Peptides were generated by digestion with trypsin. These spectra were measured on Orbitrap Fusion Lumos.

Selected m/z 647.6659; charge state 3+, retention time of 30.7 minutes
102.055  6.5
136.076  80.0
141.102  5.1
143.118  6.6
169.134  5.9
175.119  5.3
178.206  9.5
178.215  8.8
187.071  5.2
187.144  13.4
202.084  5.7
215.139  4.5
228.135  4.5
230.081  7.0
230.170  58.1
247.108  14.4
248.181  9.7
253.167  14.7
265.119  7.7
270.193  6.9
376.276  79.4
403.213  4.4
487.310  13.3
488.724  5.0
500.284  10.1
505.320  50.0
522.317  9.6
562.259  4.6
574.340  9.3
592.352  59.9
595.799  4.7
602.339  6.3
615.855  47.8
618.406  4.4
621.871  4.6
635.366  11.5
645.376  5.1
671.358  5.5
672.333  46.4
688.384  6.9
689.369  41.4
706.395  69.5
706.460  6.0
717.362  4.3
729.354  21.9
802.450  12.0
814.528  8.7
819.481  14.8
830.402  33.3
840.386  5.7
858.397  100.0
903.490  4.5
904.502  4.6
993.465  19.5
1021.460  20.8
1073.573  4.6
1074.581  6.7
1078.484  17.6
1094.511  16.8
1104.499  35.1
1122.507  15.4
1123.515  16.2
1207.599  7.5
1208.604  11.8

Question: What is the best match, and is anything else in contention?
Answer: LRTEGDGEYTLNSEK[TMT6plex] (almost certain, 99%)

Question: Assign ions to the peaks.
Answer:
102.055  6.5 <immonium E>
136.076  80.0 <immonium Y>
141.102  5.1 <n/a>
143.118  6.6 <n/a>
169.134  5.9 <n/a>
175.119  5.3 <n/a>
178.206  9.5 <n/a>
178.215  8.8 <n/a>
187.071  5.2 <internal EG>
187.144  13.4 <internal TL-CO>
202.084  5.7 <internal NS>
215.139  4.5 <internal TL>
228.135  4.5 <internal LN>
230.081  7.0 <n/a>
230.170  58.1 <tag ion>
247.108  14.4 <internal YT-H2O>
248.181  9.7 <n/a>
253.167  14.7 <y2++>
265.119  7.7 <internal YT>
270.193  6.9 <b2>
376.276  79.4 <y1>
403.213  4.4 <n/a>
487.310  13.3 <y2-H2O>
488.724  5.0 <n/a>
500.284  10.1 <b4>
505.320  50.0 <y2>
522.317  9.6 <n/a>
562.259  4.6 <n/a>
574.340  9.3 <y3-H2O>
592.352  59.9 <y3>
595.799  4.7 <n/a>
602.339  6.3 <n/a>
615.855  47.8 <n/a>
618.406  4.4 <n/a>
621.871  4.6 <n/a>
635.366  11.5 <n/a>
645.376  5.1 <n/a>
671.358  5.5 <n/a>
672.333  46.4 <b6>
688.384  6.9 <y4-H2O>
689.369  41.4 <y4-NH3>
706.395  69.5 <y4>
706.460  6.0 <n/a>
717.362  4.3 <n/a>
729.354  21.9 <b7>
802.450  12.0 <y5-NH3>
814.528  8.7 <n/a>
819.481  14.8 <y5>
830.402  33.3 <a8>
840.386  5.7 <b8-H2O>
858.397  100.0 <b8>
903.490  4.5 <n/a>
904.502  4.6 <n/a>
993.465  19.5 <a9>
1021.460  20.8 <b9>
1073.573  4.6 <n/a>
1074.581  6.7 <n/a>
1078.484  17.6 <n/a>
1094.511  16.8 <a10>
1104.499  35.1 <b10-H2O>
1122.507  15.4 <b10>
1123.515  16.2 <b10 iso1>
1207.599  7.5 <n/a>
1208.604  11.8 <n/a>